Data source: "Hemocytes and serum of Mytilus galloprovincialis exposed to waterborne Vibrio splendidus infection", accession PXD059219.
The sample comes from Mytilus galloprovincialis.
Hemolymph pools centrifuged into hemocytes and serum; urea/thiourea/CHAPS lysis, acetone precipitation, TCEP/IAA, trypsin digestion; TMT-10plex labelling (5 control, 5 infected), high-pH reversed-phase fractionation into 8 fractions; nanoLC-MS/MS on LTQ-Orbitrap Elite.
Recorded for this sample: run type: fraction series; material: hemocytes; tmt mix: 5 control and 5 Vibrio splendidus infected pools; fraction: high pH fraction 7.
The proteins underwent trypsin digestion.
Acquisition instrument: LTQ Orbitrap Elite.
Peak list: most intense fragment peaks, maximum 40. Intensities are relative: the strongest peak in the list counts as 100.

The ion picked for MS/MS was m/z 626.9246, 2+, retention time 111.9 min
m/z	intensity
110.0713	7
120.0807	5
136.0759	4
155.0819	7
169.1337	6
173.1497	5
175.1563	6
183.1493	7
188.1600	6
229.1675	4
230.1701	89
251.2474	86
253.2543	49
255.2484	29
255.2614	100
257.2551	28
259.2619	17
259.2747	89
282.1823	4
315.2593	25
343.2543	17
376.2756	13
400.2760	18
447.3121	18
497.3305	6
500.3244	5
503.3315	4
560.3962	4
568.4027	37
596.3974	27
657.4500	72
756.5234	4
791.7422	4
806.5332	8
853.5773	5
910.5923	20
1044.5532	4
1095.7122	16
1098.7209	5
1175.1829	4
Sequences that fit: {"[TMT6plex]-IGPVPIAK[TMT6plex]": "99%"}
Calculated monoisotopic mass: 1251.8320 Da
Precursor error: +2.1 ppm
Matched intensity: 43%
Backbone bonds with an ion: 7 of 7
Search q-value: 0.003
Protein match: phosphoenolpyruvate carboxykinase (GTP) (MGAL_10B018446, A0A8B6CG53)
Measured neutral mass: 1251.835 Da
Order not shown by the fragments: none
Ion assignments:
intact tag 230.17
y(4) 657.45
a(4) 568.40
b(4) 596.40
a(1) 315.26
y(7) 910.59
y(2) 447.31
b(2) 400.28
b(1) 343.25
y(1) 376.28
b(6) 806.53
b(3) 497.33
y(6) 853.58
PIA internal 282.18
y(5) 756.52
y(3) 560.40